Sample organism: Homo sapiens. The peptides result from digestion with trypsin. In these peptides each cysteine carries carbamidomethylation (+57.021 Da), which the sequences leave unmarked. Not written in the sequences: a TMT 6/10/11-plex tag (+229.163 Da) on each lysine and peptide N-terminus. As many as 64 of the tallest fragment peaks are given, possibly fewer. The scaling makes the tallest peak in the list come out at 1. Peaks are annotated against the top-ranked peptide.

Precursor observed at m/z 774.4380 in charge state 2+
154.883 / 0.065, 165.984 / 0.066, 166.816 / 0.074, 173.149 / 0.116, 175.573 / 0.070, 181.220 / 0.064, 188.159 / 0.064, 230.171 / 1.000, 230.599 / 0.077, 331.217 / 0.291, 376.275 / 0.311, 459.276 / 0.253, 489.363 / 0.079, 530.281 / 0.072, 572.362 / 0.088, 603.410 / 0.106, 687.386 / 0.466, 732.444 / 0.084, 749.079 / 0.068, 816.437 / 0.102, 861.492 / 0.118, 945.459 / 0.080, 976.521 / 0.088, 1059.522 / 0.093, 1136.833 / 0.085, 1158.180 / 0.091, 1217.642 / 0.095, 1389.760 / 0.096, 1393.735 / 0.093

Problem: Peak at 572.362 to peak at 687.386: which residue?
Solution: The gap comes to 115.024. The residue that fits is aspartate (D), residue mass 115.027.

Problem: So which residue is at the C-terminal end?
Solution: K = lysine.

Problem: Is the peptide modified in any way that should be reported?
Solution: Negative.

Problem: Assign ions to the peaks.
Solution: 376.28 -> y1+, 489.36 -> y2+, 603.41 -> y3+, 732.44 -> y4+, 861.49 -> y5+, 976.52 -> y6+, 1217.64 -> y8+, 331.22 -> b1+, 459.28 -> b2+, 572.36 -> b3+, 687.39 -> b4+, 816.44 -> b5+, 945.46 -> b6+, 1059.52 -> b7+, 230.17 -> cleaved tag

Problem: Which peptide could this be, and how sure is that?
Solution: TQLDEENLK
Conf.: 0.99

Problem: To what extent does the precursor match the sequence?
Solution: The theoretical m/z is 774.4377, which gives an error of +0.4 ppm.

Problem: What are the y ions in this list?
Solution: y1, y2, y3, y4, y5, y6 and y8.

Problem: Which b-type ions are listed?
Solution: b1, b2, b3, b4, b5, b6 and b7.

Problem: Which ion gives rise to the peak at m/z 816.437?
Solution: That peak, m/z 816.437, is b5+: the first 5 residues (TQLDE), charge 1+.